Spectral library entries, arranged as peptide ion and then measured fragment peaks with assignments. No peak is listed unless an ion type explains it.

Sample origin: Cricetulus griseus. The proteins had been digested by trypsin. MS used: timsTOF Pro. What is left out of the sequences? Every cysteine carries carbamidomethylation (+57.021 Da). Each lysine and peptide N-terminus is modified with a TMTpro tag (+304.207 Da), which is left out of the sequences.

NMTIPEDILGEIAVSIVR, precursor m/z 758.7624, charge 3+
102.056	32	imm. E
104.054	25	imm. M
173.130	142	int. SI-CO
175.120	195	y_1
185.130	111	int. IA
201.125	105	int. SI
257.161	27	y_2-NH3
342.129	324	int. PED
371.192	54	int. GEIA
419.256	109	b_1
455.213	95	int. IPED
474.304	89	y_4
550.297	142	b_2
568.296	28	int. PEDIL
573.371	107	y_5
623.347	86	a_3
633.332	213	b_3-H2O
644.406	265	y_6
651.343	542	b_3
736.431	181	a_4
746.415	140	b_4-H2O
764.428	999	b_4
886.533	173	y_8
925.543	33	y_9-H2O
943.555	850	y_9
1056.638	363	y_10
1105.550	298	b_7
1169.716	26	y_11
1284.751	32	y_12
ID confidence: almost certain